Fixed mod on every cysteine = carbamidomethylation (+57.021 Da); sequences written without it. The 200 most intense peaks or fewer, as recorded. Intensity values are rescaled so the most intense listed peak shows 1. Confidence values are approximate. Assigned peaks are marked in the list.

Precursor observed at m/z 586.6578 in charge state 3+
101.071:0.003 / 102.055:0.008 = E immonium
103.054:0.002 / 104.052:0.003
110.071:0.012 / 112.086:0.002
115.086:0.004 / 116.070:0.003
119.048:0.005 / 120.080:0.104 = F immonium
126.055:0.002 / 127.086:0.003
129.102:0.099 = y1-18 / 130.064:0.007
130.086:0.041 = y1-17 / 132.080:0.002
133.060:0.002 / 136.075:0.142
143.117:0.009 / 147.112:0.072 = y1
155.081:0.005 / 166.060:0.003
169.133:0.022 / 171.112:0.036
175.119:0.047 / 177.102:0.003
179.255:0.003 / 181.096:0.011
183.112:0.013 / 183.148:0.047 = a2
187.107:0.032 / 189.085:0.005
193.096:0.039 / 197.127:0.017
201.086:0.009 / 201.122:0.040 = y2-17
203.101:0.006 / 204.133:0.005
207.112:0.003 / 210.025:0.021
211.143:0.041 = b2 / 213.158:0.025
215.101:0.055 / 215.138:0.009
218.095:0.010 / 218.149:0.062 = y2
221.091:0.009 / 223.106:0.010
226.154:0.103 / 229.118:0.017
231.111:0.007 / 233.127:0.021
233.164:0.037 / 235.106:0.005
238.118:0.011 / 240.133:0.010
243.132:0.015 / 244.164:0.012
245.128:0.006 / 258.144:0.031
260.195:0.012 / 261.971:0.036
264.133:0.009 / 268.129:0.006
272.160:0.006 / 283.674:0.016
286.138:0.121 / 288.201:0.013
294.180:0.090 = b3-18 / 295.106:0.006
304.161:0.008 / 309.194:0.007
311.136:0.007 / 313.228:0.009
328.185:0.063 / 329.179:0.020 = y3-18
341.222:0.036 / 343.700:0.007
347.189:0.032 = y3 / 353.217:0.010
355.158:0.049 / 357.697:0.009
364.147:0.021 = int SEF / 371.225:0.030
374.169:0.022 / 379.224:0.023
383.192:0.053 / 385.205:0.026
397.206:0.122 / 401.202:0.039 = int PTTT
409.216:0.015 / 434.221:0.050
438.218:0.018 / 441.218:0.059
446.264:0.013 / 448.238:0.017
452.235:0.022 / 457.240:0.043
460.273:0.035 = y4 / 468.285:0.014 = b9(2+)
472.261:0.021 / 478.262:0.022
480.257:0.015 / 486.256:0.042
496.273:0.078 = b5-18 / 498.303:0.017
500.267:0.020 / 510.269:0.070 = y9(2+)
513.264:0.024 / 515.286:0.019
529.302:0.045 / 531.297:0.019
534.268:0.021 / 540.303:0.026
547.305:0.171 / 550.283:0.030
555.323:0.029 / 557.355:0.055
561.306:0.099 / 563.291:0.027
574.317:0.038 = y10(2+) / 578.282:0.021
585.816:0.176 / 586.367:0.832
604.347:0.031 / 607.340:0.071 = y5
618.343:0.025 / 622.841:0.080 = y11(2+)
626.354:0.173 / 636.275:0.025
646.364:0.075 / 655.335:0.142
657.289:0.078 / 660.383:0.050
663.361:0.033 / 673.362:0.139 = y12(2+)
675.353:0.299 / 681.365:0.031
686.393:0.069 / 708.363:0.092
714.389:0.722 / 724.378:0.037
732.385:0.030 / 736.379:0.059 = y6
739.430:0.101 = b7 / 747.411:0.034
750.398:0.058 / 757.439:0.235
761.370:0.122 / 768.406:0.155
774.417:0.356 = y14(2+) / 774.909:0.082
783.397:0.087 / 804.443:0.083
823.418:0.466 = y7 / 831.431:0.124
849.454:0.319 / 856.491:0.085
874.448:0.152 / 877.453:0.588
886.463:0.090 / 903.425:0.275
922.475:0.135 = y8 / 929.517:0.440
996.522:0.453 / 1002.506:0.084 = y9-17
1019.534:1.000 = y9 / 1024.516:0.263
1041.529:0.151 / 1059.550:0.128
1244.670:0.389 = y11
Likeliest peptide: LPTTTPKPVSEFLEAK
Posterior probability: 0.99
Mods: none | Elemental formula: C81H132N18O25 | Theoretical neutral mass: 1756.9611 Da | Precursor mass error: -5.4 ppm | Explained intensity: 29% | Bond coverage: 13 of 15 | Neutral mass: 1756.952 Da | Order taken from the database: L1-P2

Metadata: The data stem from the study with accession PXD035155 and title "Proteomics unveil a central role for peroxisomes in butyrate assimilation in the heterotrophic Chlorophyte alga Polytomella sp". The sample comes from Polytomella sp. SAG 198.80. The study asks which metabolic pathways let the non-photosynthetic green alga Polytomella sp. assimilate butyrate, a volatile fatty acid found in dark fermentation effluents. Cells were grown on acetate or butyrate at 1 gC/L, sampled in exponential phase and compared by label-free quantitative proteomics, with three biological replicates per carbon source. Sample conditions: strain: SAG 198.80; material: cells; medium: HAP medium with acetate (1 gC/L); time: exponential growth phase. The proteins underwent trypsin digestion. MS used: Q Exactive HF.